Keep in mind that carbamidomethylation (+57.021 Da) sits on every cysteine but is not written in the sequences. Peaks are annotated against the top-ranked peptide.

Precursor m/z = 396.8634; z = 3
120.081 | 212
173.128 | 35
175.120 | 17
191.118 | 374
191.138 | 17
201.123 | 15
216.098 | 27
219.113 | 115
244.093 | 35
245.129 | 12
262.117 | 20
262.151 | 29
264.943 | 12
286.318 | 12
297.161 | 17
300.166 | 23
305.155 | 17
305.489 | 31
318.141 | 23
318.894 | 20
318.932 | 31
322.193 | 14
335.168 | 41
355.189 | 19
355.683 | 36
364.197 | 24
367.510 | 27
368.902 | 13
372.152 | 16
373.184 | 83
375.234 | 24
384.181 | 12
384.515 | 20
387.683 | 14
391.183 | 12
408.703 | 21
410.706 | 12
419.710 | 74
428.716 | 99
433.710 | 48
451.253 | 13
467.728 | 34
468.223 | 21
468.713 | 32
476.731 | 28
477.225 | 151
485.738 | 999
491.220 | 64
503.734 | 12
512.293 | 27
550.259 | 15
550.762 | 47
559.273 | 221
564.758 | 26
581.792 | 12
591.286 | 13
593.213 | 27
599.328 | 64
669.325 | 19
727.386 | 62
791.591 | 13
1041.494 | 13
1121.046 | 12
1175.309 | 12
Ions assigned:
  485.738 y8(2+)
  191.118 a2
  559.273 y9(2+)
  120.081 immonium F
  477.225 y8-17(2+)
  219.113 b2
  428.716 y7(2+)
  373.184 y9(3+)
  419.710 y7-18(2+)
  599.328 y5
  727.386 y6
  550.762 y9-17(2+)
  355.683 y6-17(2+)
  244.093 int(NE)
  173.128 int(LS-28)
  262.151 y2
  476.731 y8-18(2+)
  216.098 int(QS)
  512.293 y4
  364.197 y6(2+)
  375.234 y3
  300.166 y5(2+)
  262.117 int(FN)
  355.189 y6-18(2+)
  175.120 y1
  372.152 int(NEQ)
  201.123 int(LS)
  391.183 precursor-17(3+)
  245.129 y2-17
Candidate: AFNEQSHLSR
Conf.: very strong, 99%
Runners-up: none close
Mods: none; Share of listed intensity explained: 80%; Order not fixed by the main ion series: none

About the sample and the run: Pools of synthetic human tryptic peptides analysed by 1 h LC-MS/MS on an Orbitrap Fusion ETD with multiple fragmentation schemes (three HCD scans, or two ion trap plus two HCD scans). Sample details: run type: standard. Ions fragmented via HCD. Material: synthetic peptides.